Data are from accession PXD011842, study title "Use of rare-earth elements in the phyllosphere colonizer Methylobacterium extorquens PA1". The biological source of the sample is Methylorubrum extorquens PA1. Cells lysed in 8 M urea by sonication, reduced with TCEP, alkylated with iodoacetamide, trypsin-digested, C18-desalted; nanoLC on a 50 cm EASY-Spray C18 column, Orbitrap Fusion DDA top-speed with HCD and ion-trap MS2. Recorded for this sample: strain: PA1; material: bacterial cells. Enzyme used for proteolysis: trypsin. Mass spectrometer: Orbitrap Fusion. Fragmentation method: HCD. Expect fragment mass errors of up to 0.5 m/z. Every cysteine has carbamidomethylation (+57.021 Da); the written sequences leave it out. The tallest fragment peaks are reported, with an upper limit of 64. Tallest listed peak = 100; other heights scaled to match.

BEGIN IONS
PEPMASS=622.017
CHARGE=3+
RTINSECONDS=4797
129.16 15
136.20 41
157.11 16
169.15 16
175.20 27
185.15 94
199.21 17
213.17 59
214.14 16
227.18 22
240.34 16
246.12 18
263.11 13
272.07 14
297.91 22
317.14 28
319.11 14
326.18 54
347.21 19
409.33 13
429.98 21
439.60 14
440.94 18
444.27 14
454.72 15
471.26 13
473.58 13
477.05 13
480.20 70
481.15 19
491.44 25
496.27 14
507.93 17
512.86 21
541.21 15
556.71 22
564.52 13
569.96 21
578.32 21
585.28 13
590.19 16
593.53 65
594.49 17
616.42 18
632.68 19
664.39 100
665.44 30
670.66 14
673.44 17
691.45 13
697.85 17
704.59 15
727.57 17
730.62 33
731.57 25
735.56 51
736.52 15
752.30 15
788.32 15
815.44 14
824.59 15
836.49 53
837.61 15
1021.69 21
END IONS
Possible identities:
1. LVIIGSGPAGYTAAIYAAR - 99%
PTMs: none | Chemical formula: C86H138N22O24 | Calculated monoisotopic mass: 1863.0254 Da | From protein: Thioredoxin reductase (trxB, A0A1S1P1D4) | Species: Methylorubrum extorquens | Measured neutral mass: 1863.029 Da | Residues the ladder does not order: L1-V2, I4-G5, S6-P8, A9-Y11
Peak assignments:
| m/z | ion |
|---|---|
| 175.20 | y1 |
| 246.12 | y2 |
| 317.14 | y3 |
| 480.20 | y4 |
| 593.53 | y5 |
| 664.39 | y6 |
| 735.56 | y7 |
| 836.49 | y8 |
| 564.52 | y11^2 |
| 213.17 | b2 |
| 326.18 | b3 |
| 496.27 | b5 |
| 157.11 | y1-18 |
| 185.15 | a2 |
| 136.20 | immonium Y |
| 481.15 | y4 M+1 |
| 594.49 | y5 M+1 |
| 665.44 | y6 M+1 |
| 736.52 | y7 M+1 |
| 837.61 | y8 M+1 |